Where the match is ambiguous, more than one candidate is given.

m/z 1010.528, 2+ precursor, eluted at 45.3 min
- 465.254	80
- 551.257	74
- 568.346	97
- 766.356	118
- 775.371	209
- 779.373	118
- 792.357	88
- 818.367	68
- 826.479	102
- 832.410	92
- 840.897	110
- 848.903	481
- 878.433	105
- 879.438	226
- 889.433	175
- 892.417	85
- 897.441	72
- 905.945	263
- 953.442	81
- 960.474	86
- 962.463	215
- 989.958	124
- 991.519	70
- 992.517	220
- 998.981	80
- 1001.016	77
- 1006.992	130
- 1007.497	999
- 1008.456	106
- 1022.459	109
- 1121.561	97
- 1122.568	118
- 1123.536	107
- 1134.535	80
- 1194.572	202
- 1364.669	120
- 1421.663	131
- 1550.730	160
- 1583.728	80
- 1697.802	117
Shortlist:
#1 IGAIMGLGIAYAGSQNDQIK (90%)
Modified residues: none
Calculated mass: 2019.0459 Da
Matched intensity: 15%
Precursor neutral mass: 2019.041 Da
Order not fixed by the main ion series: I1-L7, G8-I9, S14-K20
Fragment annotation: b_9 826.48, y_7 832.41, y_8 889.43, y_9 960.47, y_10 1123.54, y_11 1194.57, y_13 1364.67

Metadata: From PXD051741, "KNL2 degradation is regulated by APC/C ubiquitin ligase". Sample origin: Arabidopsis thaliana. Sample conditions: extract: IgG bead affinity purification, in-gel tryptic digest. Peptides were generated by digestion with trypsin. MS/MS acquired on maXis.